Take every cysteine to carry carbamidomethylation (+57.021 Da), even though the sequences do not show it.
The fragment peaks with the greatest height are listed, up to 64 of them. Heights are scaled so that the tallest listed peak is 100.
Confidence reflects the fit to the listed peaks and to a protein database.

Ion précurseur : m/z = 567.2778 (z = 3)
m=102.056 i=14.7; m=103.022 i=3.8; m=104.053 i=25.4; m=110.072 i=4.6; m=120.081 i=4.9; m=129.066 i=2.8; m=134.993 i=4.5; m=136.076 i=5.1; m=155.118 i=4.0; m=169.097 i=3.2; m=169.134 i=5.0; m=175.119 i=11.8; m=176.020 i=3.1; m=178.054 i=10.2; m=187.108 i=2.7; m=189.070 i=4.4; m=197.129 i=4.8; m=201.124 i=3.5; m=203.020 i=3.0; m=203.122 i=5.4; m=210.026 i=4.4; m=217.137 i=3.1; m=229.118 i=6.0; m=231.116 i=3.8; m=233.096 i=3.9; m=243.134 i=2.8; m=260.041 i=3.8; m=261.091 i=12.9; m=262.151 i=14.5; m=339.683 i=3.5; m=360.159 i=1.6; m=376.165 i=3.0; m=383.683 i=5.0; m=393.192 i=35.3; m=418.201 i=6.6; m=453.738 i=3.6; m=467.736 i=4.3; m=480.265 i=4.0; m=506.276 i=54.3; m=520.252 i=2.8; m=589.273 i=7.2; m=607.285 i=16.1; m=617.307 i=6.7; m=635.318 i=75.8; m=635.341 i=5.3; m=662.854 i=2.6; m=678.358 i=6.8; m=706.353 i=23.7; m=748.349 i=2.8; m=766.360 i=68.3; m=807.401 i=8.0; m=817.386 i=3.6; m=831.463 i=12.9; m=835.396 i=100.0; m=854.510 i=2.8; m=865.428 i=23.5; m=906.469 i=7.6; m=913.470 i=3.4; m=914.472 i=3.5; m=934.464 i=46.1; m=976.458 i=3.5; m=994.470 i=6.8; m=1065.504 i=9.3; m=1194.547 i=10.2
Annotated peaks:
* 102.056 = immonium E
* 104.053 = immonium M
* 136.076 = immonium Y
* 169.097 = SV-18 internal
* 175.119 = y1
* 187.108 = SV internal
* 201.124 = VE-28 internal
* 203.122 = VM-28 internal
* 229.118 = VE internal
* 231.116 = VM internal
* 233.096 = ME-28 internal
* 243.134 = EI internal
* 261.091 = ME internal
* 262.151 = y2
* 360.159 = EVM internal
* 376.165 = y3-17
* 383.683 = y6^2
* 393.192 = y3
* 418.201 = b7^2
* 467.736 = b8^2
* 506.276 = y4
* 520.252 = b4
* 589.273 = b5-18
* 607.285 = b5
* 617.307 = y5-18
* 635.318 = y5
* 678.358 = a6
* 706.353 = b6
* 748.349 = y6-18
* 766.360 = y6
* 807.401 = a7
* 817.386 = b7-18
* 835.396 = b7
* 865.428 = y7
* 906.469 = a8
* 934.464 = b8
* 976.458 = y8-18
* 994.470 = y8
* 1065.504 = b9
* 1194.547 = b10
Match: YREASVEVMEIMSR
Estimated probability: 0.99
Formula: C71H118N20O24S2
Monoisotopic mass: 1698.8069 Da
Bonds covered: 10 of 13
Taxon: Homo sapiens
Precursor neutral mass: 1698.812 Da
Residues whose order the peaks leave open: Y1-A4

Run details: This one is from Homo sapiens. enzyme=trypsin. Tandem mass spectra were obtained by HCD.